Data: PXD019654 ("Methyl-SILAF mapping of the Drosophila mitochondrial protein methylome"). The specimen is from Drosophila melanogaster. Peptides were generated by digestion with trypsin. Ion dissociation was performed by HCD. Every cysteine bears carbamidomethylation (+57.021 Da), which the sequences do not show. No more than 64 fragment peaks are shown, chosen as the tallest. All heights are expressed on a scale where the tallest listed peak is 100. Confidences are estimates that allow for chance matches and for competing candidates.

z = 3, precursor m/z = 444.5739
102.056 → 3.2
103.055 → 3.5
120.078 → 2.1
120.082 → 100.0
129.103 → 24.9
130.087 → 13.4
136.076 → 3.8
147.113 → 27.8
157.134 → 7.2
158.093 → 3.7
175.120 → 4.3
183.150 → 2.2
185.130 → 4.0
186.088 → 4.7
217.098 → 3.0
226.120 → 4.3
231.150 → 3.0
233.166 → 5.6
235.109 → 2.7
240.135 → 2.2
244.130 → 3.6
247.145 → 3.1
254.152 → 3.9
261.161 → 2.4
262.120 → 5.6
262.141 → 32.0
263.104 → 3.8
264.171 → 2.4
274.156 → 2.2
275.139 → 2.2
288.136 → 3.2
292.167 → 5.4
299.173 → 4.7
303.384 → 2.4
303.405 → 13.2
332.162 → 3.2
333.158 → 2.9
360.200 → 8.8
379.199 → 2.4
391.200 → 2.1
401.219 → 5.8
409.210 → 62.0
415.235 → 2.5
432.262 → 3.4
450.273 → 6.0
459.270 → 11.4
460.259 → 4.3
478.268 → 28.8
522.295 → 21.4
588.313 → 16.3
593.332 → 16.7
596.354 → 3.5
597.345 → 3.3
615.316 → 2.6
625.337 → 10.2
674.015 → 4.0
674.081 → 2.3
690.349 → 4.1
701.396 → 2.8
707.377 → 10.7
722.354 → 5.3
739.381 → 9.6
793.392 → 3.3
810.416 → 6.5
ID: KYSVFNAIFDK - very high, 99%
Elemental formula: C64H94N14O17
Monoisotopic mass: 1330.6921 Da
Bond coverage: 9 of 10
From protein: NADH dehydrogenase [ubiquinone] 1 alpha subcomplex subunit 10, mitochondrial (ND-42, P91929)
Location: 63-73
Neutral mass: 1330.700 Da
Stretches of unproven order: K1-Y2
Fragment annotation: 120.082 imm. F | 409.210 y3 | 262.141 y2 | 478.268 b4 | 147.113 y1 | 129.103 y1-H2O | 522.295 y4 | 593.332 y5 | 130.087 y1-NH3 | 707.377 y6 | 625.337 b5 | 739.381 b6 | 157.134 internal-AI-CO | 810.416 b7 | 450.273 a4 | 262.120 internal-FN | 233.166 internal-IF-CO | 292.167 b2 | 722.354 b6-NH3 | 299.173 internal-NAI | 186.088 internal-NA | 460.259 b4-H2O | 690.349 y6-NH3 | 185.130 internal-AI | 263.104 internal-FD | 136.076 imm. Y | 158.093 internal-NA-CO | 244.130 y2-H2O | 597.345 a5 | 793.392 b7-NH3 | 247.145 internal-VF | 333.158 internal-FNA | 235.109 internal-FD-CO | 379.199 b3 | 264.171 a2 | 261.161 internal-IF | 275.139 b2-NH3 | 274.156 b2-H2O | 391.200 y3-H2O
Looks chimeric with: LSDGLFLEVANR/3 at m/z 445.24, with 175.120 y1 | 360.200 y3 | 459.270 y4 | 588.313 y5 | 701.396 y6